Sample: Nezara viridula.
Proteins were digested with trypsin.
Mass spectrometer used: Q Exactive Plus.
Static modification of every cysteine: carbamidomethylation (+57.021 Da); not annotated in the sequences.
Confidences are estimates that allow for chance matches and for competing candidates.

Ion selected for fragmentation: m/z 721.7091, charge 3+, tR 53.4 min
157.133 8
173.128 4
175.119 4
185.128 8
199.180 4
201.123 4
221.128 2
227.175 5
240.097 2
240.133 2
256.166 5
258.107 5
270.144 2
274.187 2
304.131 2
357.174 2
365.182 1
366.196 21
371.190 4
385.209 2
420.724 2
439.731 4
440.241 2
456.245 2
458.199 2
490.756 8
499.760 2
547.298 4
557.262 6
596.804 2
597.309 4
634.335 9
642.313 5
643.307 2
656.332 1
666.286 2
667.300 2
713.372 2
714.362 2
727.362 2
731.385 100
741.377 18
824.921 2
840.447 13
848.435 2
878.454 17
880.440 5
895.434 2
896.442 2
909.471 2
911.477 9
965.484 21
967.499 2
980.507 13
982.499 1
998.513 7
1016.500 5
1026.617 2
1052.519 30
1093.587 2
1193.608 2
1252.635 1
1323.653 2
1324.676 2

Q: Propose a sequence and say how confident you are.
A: ALAEQEVVASISSFPSCIVR
Assignment confidence: 0.99

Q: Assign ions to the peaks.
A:
* 157.133 = a2
* 173.128 = SI-CO internal
* 175.119 = y1
* 185.128 = b2
* 201.123 = SI internal
* 240.097 = EQ-H2O internal
* 256.166 = b3
* 258.107 = EQ internal
* 274.187 = y2
* 357.174 = QEV internal
* 366.196 = y6++
* 385.209 = b4
* 439.731 = y7++
* 456.245 = QEVV internal
* 547.298 = y4
* 634.335 = y5
* 642.313 = b6
* 713.372 = y6-H2O
* 714.362 = y6-NH3
* 731.385 = y6
* 741.377 = b7
* 840.447 = b8
* 878.454 = y7
* 911.477 = b9
* 965.484 = y8
* 980.507 = b10-H2O
* 998.513 = b10
* 1052.519 = y9
* 1093.587 = b11-H2O
* 1252.635 = y11

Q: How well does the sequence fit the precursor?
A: A theoretical m/z of 721.7087 puts the error at +0.6 ppm.

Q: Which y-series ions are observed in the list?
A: y1, y2, y4, y5, y6, y7, y8, y9 and y11.

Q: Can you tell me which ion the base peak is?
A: m/z 731.385 is y6: the last 6 residues (PSCIVR), charge 1+.

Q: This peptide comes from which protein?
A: Fatty acyl-CoA reductase (NEZAVI_LOCUS6800, A0A9P0H7G3), residues 212 to 231.